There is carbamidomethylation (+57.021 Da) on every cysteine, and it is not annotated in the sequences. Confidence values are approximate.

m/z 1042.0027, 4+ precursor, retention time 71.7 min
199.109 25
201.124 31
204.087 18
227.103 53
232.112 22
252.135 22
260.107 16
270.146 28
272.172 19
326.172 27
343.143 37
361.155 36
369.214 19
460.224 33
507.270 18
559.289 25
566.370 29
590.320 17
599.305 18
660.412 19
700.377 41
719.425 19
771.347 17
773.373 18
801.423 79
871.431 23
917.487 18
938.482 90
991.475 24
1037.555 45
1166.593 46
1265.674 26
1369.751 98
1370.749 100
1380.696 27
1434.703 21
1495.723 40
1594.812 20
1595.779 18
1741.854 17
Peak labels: none
Call: no confident match
Neutral mass: 4163.982 Da

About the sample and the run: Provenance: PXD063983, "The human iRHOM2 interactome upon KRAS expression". The sample derives from Homo sapiens. Conditions of this sample: material: cells (anti-HA immunoprecipitate); genotype: HA-iRhom2 wild type; treatment: GFP control; medium: DMEM high glucose with 10% FBS; extract: anti-HA pull-down, on-bead tryptic digest. Digestion: trypsin. Setup: Q Exactive, HCD.